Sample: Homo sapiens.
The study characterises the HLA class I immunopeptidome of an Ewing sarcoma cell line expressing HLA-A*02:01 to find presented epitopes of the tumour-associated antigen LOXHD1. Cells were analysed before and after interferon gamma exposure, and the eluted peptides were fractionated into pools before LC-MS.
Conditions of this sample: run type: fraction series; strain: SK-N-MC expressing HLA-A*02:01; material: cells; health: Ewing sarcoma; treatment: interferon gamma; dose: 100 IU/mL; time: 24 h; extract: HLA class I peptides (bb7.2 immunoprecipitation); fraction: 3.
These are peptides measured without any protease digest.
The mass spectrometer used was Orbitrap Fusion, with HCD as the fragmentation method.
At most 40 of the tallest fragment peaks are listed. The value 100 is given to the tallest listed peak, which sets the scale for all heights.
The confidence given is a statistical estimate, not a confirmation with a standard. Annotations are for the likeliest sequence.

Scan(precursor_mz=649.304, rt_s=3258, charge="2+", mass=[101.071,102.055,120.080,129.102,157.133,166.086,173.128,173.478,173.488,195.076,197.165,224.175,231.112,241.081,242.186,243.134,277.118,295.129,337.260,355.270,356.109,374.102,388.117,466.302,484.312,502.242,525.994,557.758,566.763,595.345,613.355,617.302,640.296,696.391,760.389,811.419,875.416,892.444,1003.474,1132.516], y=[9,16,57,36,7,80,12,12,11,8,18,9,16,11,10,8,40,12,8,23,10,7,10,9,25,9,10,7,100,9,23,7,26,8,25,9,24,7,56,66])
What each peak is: y1 +F at 166.086, y2 +E at 295.129, b2 +KL at 242.186, b3 +L at 355.270, b4 +E at 484.312, b5 +E at 613.355, b6 +M(ox) at 760.389, b7 +D at 875.416, b8 +Q at 1003.474, b8 2+ at 502.242, b9 +E at 1132.516, b9 2+ at 566.763, y2-H2O at 277.118, b2-H2O at 224.175, b3-H2O at 337.260, b4-H2O at 466.302, b5-H2O at 595.345, b6-CH4SO at 696.391, b7-CH4SO at 811.419, b9-H2O 2+ at 557.758, precursor-CH4SO 2+ at 617.302, precursor-H2O 2+ at 640.296, internal-LE at 243.134, Q immonium at 101.071, E immonium at 102.055, F immonium at 120.080
Potential peptides:
1. KLLEEM(ox)DQEF (almost certain, 99%)
Formula: C56H88N12O21S
Monoisotopic mass: 1296.5908 Da
Bonds covered: 8 of 9
Protein: U4/U6.U5 tri-snRNP-associated protein 1 (SART1, O43290)
Residues: 222-231
Taxon: Homo sapiens
Precursor neutral mass: 1296.593 Da
Residues whose order the peaks leave open: K1-L2